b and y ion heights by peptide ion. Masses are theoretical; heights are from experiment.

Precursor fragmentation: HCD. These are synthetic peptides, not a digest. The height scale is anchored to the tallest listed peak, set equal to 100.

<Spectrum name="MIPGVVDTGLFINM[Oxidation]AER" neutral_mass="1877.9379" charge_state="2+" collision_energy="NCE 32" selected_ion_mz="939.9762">
<peak_list>
  <p mass="175.119" i="31" ann="y(1)"/>
  <p mass="245.132" i="23" ann="b(2)"/>
  <p mass="304.162" i="8" ann="y(2)"/>
  <p mass="375.199" i="15" ann="y(3)"/>
  <p mass="399.206" i="5" ann="b(4)"/>
  <p mass="498.274" i="10" ann="b(5)"/>
  <p mass="522.234" i="10" ann="y(4)"/>
  <p mass="597.343" i="3" ann="b(6)"/>
  <p mass="636.277" i="44" ann="y(5)"/>
  <p mass="749.361" i="33" ann="y(6)"/>
  <p mass="817.914" i="100" ann="y(15)²⁺"/>
  <p mass="896.429" i="51" ann="y(7)"/>
  <p mass="1009.514" i="18" ann="y(8)"/>
  <p mass="1066.535" i="46" ann="y(9)"/>
  <p mass="1167.583" i="51" ann="y(10)"/>
  <p mass="1282.610" i="67" ann="y(11)"/>
  <p mass="1381.678" i="46" ann="y(12)"/>
  <p mass="1480.746" i="5" ann="y(13)"/>
  <p mass="1537.768" i="8" ann="y(14)"/>
  <p mass="1634.821" i="15" ann="y(15)"/>
</peak_list>
</Spectrum>

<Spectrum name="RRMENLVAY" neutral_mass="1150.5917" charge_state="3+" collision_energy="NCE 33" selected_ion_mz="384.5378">
<peak_list>
  <p mass="182.081" i="73" ann="y(1)"/>
  <p mass="253.118" i="15" ann="y(2)"/>
  <p mass="287.150" i="14" ann="b(4)²⁺"/>
  <p mass="344.171" i="100" ann="b(5)²⁺"/>
  <p mass="400.713" i="99" ann="b(6)²⁺"/>
  <p mass="450.248" i="59" ann="b(7)²⁺"/>
  <p mass="485.766" i="13" ann="b(8)²⁺"/>
  <p mass="687.336" i="9" ann="b(5)"/>
  <p mass="800.420" i="12" ann="b(6)"/>
  <p mass="899.488" i="2" ann="b(7)"/>
</peak_list>
</Spectrum>

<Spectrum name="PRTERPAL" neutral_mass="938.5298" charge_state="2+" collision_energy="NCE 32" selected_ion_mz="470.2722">
<peak_list>
  <p mass="132.102" i="23" ann="y(1)"/>
  <p mass="203.139" i="6" ann="y(2)"/>
  <p mass="254.161" i="37" ann="b(2)"/>
  <p mass="300.192" i="38" ann="y(3)"/>
  <p mass="320.680" i="73" ann="b(5)²⁺"/>
  <p mass="404.725" i="25" ann="b(7)²⁺"/>
  <p mass="421.746" i="23" ann="y(7)²⁺"/>
  <p mass="456.293" i="19" ann="y(4)"/>
  <p mass="484.251" i="22" ann="b(4)"/>
  <p mass="585.336" i="15" ann="y(5)"/>
  <p mass="640.353" i="11" ann="b(5)"/>
  <p mass="686.383" i="100" ann="y(6)"/>
</peak_list>
</Spectrum>

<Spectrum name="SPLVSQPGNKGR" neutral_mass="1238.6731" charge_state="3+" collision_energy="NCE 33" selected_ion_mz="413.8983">
<peak_list>
  <p mass="175.119" i="3" ann="y(1)"/>
  <p mass="185.092" i="23" ann="b(2)"/>
  <p mass="232.140" i="6" ann="y(2)"/>
  <p mass="266.154" i="1" ann="y(5)²⁺"/>
  <p mass="298.176" i="11" ann="b(3)"/>
  <p mass="314.680" i="49" ann="y(6)²⁺"/>
  <p mass="360.235" i="5" ann="y(3)"/>
  <p mass="378.709" i="2" ann="y(7)²⁺"/>
  <p mass="397.245" i="3" ann="b(4)"/>
  <p mass="422.225" i="23" ann="y(8)²⁺"/>
  <p mass="471.759" i="26" ann="y(9)²⁺"/>
  <p mass="474.278" i="7" ann="y(4)"/>
  <p mass="528.301" i="15" ann="y(10)²⁺"/>
  <p mass="531.300" i="14" ann="y(5)"/>
  <p mass="612.335" i="2" ann="b(6)"/>
  <p mass="628.353" i="100" ann="y(6)"/>
  <p mass="756.411" i="4" ann="y(7)"/>
  <p mass="843.443" i="22" ann="y(8)"/>
  <p mass="942.512" i="2" ann="y(9)"/>
</peak_list>
</Spectrum>

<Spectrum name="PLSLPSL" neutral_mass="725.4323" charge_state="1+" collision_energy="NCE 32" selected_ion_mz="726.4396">
<peak_list>
  <p mass="211.144" i="28" ann="b(2)"/>
  <p mass="219.134" i="5" ann="y(2)"/>
  <p mass="298.176" i="100" ann="b(3)"/>
  <p mass="316.187" i="81" ann="y(3)"/>
  <p mass="411.260" i="25" ann="b(4)"/>
  <p mass="429.271" i="11" ann="y(4)"/>
  <p mass="508.313" i="5" ann="b(5)"/>
  <p mass="595.345" i="1" ann="b(6)"/>
</peak_list>
</Spectrum>

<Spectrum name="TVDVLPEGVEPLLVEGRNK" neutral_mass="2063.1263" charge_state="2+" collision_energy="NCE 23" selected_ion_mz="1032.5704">
<peak_list>
  <p mass="415.219" i="50" ann="b(4)"/>
  <p mass="528.303" i="33" ann="b(5)"/>
  <p mass="768.923" i="83" ann="y(14)²⁺"/>
  <p mass="825.465" i="33" ann="y(15)²⁺"/>
  <p mass="874.999" i="33" ann="y(16)²⁺"/>
  <p mass="932.512" i="17" ann="y(17)²⁺"/>
  <p mass="1025.610" i="17" ann="y(9)"/>
  <p mass="1536.838" i="100" ann="y(14)"/>
</peak_list>
</Spectrum>

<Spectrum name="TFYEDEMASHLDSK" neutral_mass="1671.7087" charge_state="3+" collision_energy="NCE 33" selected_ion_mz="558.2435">
<peak_list>
  <p mass="147.113" i="22" ann="y(1)"/>
  <p mass="234.145" i="100" ann="y(2)"/>
  <p mass="249.123" i="69" ann="b(2)"/>
  <p mass="300.161" i="4" ann="y(5)²⁺"/>
  <p mass="343.677" i="3" ann="y(6)²⁺"/>
  <p mass="349.172" i="23" ann="y(3)"/>
  <p mass="379.196" i="3" ann="y(7)²⁺"/>
  <p mass="412.187" i="3" ann="b(3)"/>
  <p mass="444.716" i="5" ann="y(8)²⁺"/>
  <p mass="462.256" i="19" ann="y(4)"/>
  <p mass="566.751" i="22" ann="y(10)²⁺"/>
  <p mass="599.315" i="22" ann="y(5)"/>
  <p mass="631.272" i="19" ann="y(11)²⁺"/>
  <p mass="686.347" i="37" ann="y(6)"/>
  <p mass="712.804" i="33" ann="y(12)²⁺"/>
  <p mass="757.384" i="44" ann="y(7)"/>
  <p mass="786.338" i="3" ann="y(13)²⁺"/>
  <p mass="888.424" i="26" ann="y(8)"/>
  <p mass="1017.467" i="12" ann="y(9)"/>
  <p mass="1132.494" i="36" ann="y(10)"/>
  <p mass="1261.536" i="10" ann="y(11)"/>
</peak_list>
</Spectrum>

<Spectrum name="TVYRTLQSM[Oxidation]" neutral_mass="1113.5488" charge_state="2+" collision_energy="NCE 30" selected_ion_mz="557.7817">
<peak_list>
  <p mass="166.053" i="47" ann="y(1)"/>
  <p mass="201.123" i="39" ann="b(2)"/>
  <p mass="253.085" i="93" ann="y(2)"/>
  <p mass="381.144" i="8" ann="y(3)"/>
  <p mass="494.228" i="3" ann="y(4)"/>
  <p mass="520.288" i="14" ann="b(4)"/>
  <p mass="621.336" i="5" ann="b(5)"/>
  <p mass="734.420" i="31" ann="b(6)"/>
  <p mass="751.377" i="12" ann="y(6)"/>
  <p mass="862.478" i="95" ann="b(7)"/>
  <p mass="914.440" i="100" ann="y(7)"/>
  <p mass="949.510" i="27" ann="b(8)"/>
  <p mass="1013.508" i="3" ann="y(8)"/>
</peak_list>
</Spectrum>

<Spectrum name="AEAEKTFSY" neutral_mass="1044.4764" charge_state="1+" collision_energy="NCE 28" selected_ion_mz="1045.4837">
<peak_list>
  <p mass="201.087" i="35" ann="b(2)"/>
  <p mass="269.113" i="4" ann="y(2)"/>
  <p mass="272.124" i="29" ann="b(3)"/>
  <p mass="401.167" i="61" ann="b(4)"/>
  <p mass="529.262" i="43" ann="b(5)"/>
  <p mass="630.309" i="100" ann="b(6)"/>
  <p mass="645.324" i="43" ann="y(5)"/>
  <p mass="774.367" i="20" ann="y(6)"/>
  <p mass="777.378" i="71" ann="b(7)"/>
  <p mass="845.404" i="20" ann="y(7)"/>
  <p mass="864.410" i="55" ann="b(8)"/>
</peak_list>
</Spectrum>

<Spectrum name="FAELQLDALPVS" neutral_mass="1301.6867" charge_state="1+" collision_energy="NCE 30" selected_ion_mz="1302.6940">
<peak_list>
  <p mass="219.113" i="41" ann="b(2)"/>
  <p mass="302.171" i="35" ann="y(3)"/>
  <p mass="348.155" i="99" ann="b(3)"/>
  <p mass="461.239" i="86" ann="b(4)"/>
  <p mass="589.298" i="67" ann="b(5)"/>
  <p mass="702.382" i="43" ann="b(6)"/>
  <p mass="817.409" i="51" ann="b(7)"/>
  <p mass="888.446" i="100" ann="b(8)"/>
  <p mass="1001.530" i="28" ann="b(9)"/>
</peak_list>
</Spectrum>

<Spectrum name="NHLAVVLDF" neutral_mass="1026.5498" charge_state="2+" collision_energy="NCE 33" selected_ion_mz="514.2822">
<peak_list>
  <p mass="166.086" i="100" ann="y(1)"/>
  <p mass="252.109" i="41" ann="b(2)"/>
  <p mass="281.113" i="53" ann="y(2)"/>
  <p mass="365.193" i="49" ann="b(3)"/>
  <p mass="436.230" i="62" ann="b(4)"/>
  <p mass="535.299" i="97" ann="b(5)"/>
  <p mass="634.367" i="76" ann="b(6)"/>
  <p mass="747.451" i="13" ann="b(7)"/>
  <p mass="862.478" i="12" ann="b(8)"/>
</peak_list>
</Spectrum>

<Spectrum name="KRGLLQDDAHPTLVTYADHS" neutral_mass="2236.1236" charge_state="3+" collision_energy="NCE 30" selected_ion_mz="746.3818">
<peak_list>
  <p mass="106.050" i="1" ann="y(1)"/>
  <p mass="243.109" i="40" ann="y(2)"/>
  <p mass="285.203" i="4" ann="b(2)"/>
  <p mass="358.136" i="14" ann="y(3)"/>
  <p mass="429.173" i="9" ann="y(4)"/>
  <p mass="463.756" i="6" ann="b(8)²⁺"/>
  <p mass="499.275" i="6" ann="b(9)²⁺"/>
  <p mass="552.272" i="26" ann="y(10)²⁺"/>
  <p mass="567.804" i="100" ann="b(10)²⁺"/>
  <p mass="568.393" i="2" ann="b(5)"/>
  <p mass="592.236" i="10" ann="y(5)"/>
  <p mass="616.331" i="7" ann="b(11)²⁺"/>
  <p mass="620.801" i="6" ann="y(11)²⁺"/>
  <p mass="656.320" i="10" ann="y(12)²⁺"/>
  <p mass="666.855" i="11" ann="b(12)²⁺"/>
  <p mass="693.284" i="20" ann="y(6)"/>
  <p mass="713.833" i="5" ann="y(13)²⁺"/>
  <p mass="723.397" i="20" ann="b(13)²⁺"/>
  <p mass="772.931" i="21" ann="b(14)²⁺"/>
  <p mass="792.352" i="17" ann="y(7)"/>
  <p mass="811.478" i="15" ann="b(7)"/>
  <p mass="823.455" i="10" ann="b(15)²⁺"/>
  <p mass="904.986" i="8" ann="b(16)²⁺"/>
  <p mass="926.505" i="51" ann="b(8)"/>
  <p mass="940.505" i="7" ann="b(17)²⁺"/>
  <p mass="997.543" i="36" ann="b(9)"/>
  <p mass="998.018" i="43" ann="b(18)²⁺"/>
  <p mass="1006.484" i="10" ann="y(9)"/>
  <p mass="1103.537" i="58" ann="y(10)"/>
  <p mass="1134.601" i="37" ann="b(10)"/>
</peak_list>
</Spectrum>

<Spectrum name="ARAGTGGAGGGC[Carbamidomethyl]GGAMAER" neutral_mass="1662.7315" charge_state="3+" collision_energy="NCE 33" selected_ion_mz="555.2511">
<peak_list>
  <p mass="175.119" i="12" ann="y(1)"/>
  <p mass="253.623" i="1" ann="y(4)²⁺"/>
  <p mass="304.162" i="6" ann="y(2)"/>
  <p mass="321.670" i="4" ann="b(8)²⁺"/>
  <p mass="350.180" i="7" ann="b(9)²⁺"/>
  <p mass="375.199" i="20" ann="y(3)"/>
  <p mass="378.691" i="8" ann="b(10)²⁺"/>
  <p mass="407.202" i="4" ann="b(11)²⁺"/>
  <p mass="426.179" i="9" ann="y(8)²⁺"/>
  <p mass="506.239" i="29" ann="y(4)"/>
  <p mass="514.273" i="4" ann="b(6)"/>
  <p mass="544.239" i="1" ann="b(14)²⁺"/>
  <p mass="571.295" i="24" ann="b(7)"/>
  <p mass="577.276" i="16" ann="y(5)"/>
  <p mass="634.298" i="30" ann="y(6)"/>
  <p mass="642.332" i="25" ann="b(8)"/>
  <p mass="691.319" i="100" ann="y(7)"/>
  <p mass="699.353" i="17" ann="b(9)"/>
  <p mass="756.375" i="16" ann="b(10)"/>
  <p mass="813.396" i="28" ann="b(11)"/>
  <p mass="851.350" i="18" ann="y(8)"/>
  <p mass="908.371" i="11" ann="y(9)"/>
  <p mass="965.393" i="9" ann="y(10)"/>
  <p mass="973.427" i="3" ann="b(12)"/>
  <p mass="1022.414" i="7" ann="y(11)"/>
  <p mass="1087.470" i="1" ann="b(14)"/>
  <p mass="1158.507" i="1" ann="b(15)"/>
</peak_list>
</Spectrum>

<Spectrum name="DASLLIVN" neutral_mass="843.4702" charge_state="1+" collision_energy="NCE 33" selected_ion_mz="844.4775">
<peak_list>
  <p mass="133.061" i="5" ann="y(1)"/>
  <p mass="187.071" i="6" ann="b(2)"/>
  <p mass="232.129" i="14" ann="y(2)"/>
  <p mass="274.103" i="39" ann="b(3)"/>
  <p mass="345.213" i="4" ann="y(3)"/>
  <p mass="387.187" i="100" ann="b(4)"/>
  <p mass="500.271" i="97" ann="b(5)"/>
  <p mass="613.356" i="13" ann="b(6)"/>
</peak_list>
</Spectrum>